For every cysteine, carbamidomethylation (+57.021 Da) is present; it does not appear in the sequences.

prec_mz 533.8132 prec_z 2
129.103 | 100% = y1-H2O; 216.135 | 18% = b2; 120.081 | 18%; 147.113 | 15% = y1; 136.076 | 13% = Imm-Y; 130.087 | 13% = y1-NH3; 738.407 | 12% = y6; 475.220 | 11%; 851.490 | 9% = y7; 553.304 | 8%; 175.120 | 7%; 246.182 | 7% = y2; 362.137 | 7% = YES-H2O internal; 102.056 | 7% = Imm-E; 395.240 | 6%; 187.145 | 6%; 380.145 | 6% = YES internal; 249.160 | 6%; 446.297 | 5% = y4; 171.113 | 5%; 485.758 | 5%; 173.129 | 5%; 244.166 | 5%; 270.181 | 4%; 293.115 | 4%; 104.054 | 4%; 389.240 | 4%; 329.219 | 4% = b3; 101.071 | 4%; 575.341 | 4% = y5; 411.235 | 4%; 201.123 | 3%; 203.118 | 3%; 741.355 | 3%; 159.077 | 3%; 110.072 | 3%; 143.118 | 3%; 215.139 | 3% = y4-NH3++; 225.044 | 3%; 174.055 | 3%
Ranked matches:
  SKIYESIVK, high
Mods: none | Chemical formula: C49H83N11O15 | Matched intensity: 63% | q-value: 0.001 | Observed mass: 1065.612 Da

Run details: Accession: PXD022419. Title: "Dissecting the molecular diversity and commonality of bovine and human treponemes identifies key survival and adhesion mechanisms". Conditions of this sample: organism: Treponema sp. T19; material: cell pellet. Protease: trypsin. Instrument | Q Exactive.